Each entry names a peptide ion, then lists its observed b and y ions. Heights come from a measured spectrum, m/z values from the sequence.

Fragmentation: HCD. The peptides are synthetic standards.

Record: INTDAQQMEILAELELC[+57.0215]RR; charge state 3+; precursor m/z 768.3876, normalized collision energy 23
BEGIN PEAKS
1038.514 / 999 "y17²⁺"
228.134 / 416 "b2"
987.990 / 406 "y16²⁺"
894.958 / 303 "y14²⁺"
930.477 / 294 "y15²⁺"
830.929 / 224 "y13²⁺"
1095.536 / 204 "y18²⁺"
766.900 / 132 "y12²⁺"
329.182 / 98 "b3"
444.209 / 57 "b4"
701.380 / 43 "y11²⁺"
515.246 / 36 "b5"
643.305 / 24 "b6"
636.858 / 16 "y10²⁺"
771.363 / 12 "b7"
175.119 / 9 "y1"
488.256 / 4 "y7²⁺"
302.671 / 4 "y4²⁺"
423.734 / 3 "y6²⁺"
END PEAKS

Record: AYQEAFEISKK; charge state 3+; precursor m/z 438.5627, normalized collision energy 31
BEGIN PEAKS
147.113 / 999 "y1"
475.324 / 419 "y4"
604.366 / 382 "y5"
362.240 / 342 "y3"
751.435 / 281 "y6"
621.822 / 253 "y10²⁺"
822.472 / 248 "y7"
275.208 / 221 "y2"
235.108 / 190 "b2"
411.740 / 174 "y7²⁺"
540.290 / 170 "y9²⁺"
951.515 / 151 "y8"
376.221 / 126 "y6²⁺"
492.209 / 111 "b4"
END PEAKS

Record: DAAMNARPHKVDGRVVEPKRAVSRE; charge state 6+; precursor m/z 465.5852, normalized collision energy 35
BEGIN PEAKS
494.955 / 999 "y13³⁺"
471.778 / 305 "y8²⁺"
566.320 / 221 "y15³⁺"
187.071 / 172 "b2"
533.297 / 131 "y14³⁺"
314.854 / 103 "y8³⁺"
609.018 / 94 "y16³⁺"
148.060 / 92 "y1"
687.055 / 63 "y18³⁺"
561.299 / 54 "y5"
635.367 / 38 "y11²⁺"
585.833 / 38 "y10²⁺"
423.251 / 29 "y7²⁺"
258.108 / 19 "b3"
359.204 / 16 "y6²⁺"
654.705 / 15 "y17³⁺"
536.299 / 13 "y9²⁺"
391.194 / 10 "y3"
616.316 / 9 "b17³⁺"
END PEAKS

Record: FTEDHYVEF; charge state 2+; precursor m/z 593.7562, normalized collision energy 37
BEGIN PEAKS
166.086 / 999 "y1"
793.315 / 254 "b6"
630.252 / 253 "b5"
249.123 / 194 "b2"
892.384 / 79 "b7"
557.261 / 67 "y4"
493.193 / 59 "b4"
1021.426 / 35 "b8"
315.630 / 31 "b5²⁺"
378.166 / 23 "b3"
END PEAKS

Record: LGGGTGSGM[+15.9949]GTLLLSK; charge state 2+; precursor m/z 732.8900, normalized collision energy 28
BEGIN PEAKS
234.145 / 999 "y2"
347.229 / 751 "y3"
1079.577 / 679 "y11"
935.523 / 555 "y9"
676.348 / 480 "y15²⁺"
731.466 / 358 "y7"
647.837 / 349 "y14²⁺"
460.313 / 347 "y4"
1022.555 / 346 "y10"
147.113 / 310 "y1"
590.816 / 253 "y12²⁺"
171.113 / 247 "b2"
619.326 / 187 "y13²⁺"
1118.551 / 171 "b13"
1180.624 / 156 "y12"
285.156 / 145 "b4"
1231.635 / 138 "b14"
386.203 / 123 "b5"
228.134 / 119 "b3"
573.397 / 117 "y5"
540.292 / 117 "y11²⁺"
530.257 / 91 "b7"
1351.689 / 83 "y15"
443.225 / 69 "b6"
674.445 / 68 "y6"
END PEAKS